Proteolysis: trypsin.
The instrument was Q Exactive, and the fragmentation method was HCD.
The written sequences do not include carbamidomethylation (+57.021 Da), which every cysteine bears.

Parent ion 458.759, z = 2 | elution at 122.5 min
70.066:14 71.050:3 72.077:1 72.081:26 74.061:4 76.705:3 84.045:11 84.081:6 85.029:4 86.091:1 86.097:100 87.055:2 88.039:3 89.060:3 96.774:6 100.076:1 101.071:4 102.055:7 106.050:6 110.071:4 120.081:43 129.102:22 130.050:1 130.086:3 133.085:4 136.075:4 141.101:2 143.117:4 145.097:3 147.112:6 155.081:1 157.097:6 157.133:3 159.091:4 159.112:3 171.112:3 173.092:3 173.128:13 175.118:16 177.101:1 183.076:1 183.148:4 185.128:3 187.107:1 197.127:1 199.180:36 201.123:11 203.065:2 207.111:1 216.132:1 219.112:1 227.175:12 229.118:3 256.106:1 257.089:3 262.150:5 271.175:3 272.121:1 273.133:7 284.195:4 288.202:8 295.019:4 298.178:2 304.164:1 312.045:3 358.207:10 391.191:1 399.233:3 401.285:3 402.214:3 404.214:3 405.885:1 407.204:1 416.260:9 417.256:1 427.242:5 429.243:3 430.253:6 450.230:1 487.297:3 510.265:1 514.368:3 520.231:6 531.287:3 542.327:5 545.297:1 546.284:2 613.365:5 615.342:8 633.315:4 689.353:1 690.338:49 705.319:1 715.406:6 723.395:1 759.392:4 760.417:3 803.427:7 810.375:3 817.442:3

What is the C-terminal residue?
Arginine (R).

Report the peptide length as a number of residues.
Length: 8 residues.

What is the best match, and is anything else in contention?
LLGLEESR
Confidence: 99%

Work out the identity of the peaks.
84.045 Imm-E-H2O, 86.097 Imm-L/I, 102.055 Imm-E, 175.118 y1, 199.180 a2, 227.175 b2, 262.150 y2, 284.195 b3, 391.191 y3, 402.214 y7 2+, 520.231 y4, 633.315 y5, 690.338 y6, 803.427 y7

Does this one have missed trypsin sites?
Missed sites: 0.

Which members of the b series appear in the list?
b2 and b3.